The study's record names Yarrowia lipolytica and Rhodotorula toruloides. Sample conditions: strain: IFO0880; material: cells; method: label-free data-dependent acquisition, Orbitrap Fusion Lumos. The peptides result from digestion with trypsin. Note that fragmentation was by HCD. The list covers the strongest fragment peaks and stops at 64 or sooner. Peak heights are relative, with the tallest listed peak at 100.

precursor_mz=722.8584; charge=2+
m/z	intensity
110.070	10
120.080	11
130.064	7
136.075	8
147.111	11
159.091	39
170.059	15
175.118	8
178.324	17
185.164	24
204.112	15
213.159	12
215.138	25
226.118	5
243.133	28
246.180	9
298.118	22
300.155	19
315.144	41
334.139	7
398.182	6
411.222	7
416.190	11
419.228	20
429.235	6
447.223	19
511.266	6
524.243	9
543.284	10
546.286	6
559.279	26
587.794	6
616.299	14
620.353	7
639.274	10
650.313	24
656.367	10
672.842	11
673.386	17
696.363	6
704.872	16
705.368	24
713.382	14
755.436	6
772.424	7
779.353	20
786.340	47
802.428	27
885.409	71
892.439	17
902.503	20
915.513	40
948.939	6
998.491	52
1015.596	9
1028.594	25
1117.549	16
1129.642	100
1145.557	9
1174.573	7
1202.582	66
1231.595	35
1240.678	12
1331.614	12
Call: IEGFIVFDYADR (very high)
Formula: C68H97N15O20
Bonds covered: 9 of 11
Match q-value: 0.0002
Precursor neutral mass: 1443.702 Da
Assigned peaks: immonium F = 120.080; immonium Y = 136.075; y(1) = 175.118; a(2) = 215.138; b(2) = 243.133; b(3) = 300.155; internal EGF = 334.139; a(4) = 419.228; b(4) = 447.223; y(4) = 524.243; y(5) = 639.274; y(6) = 786.340; y(7) = 885.409; y(8) = 998.491; y(9) = 1145.557; y(10) = 1202.582; y(11) = 1331.614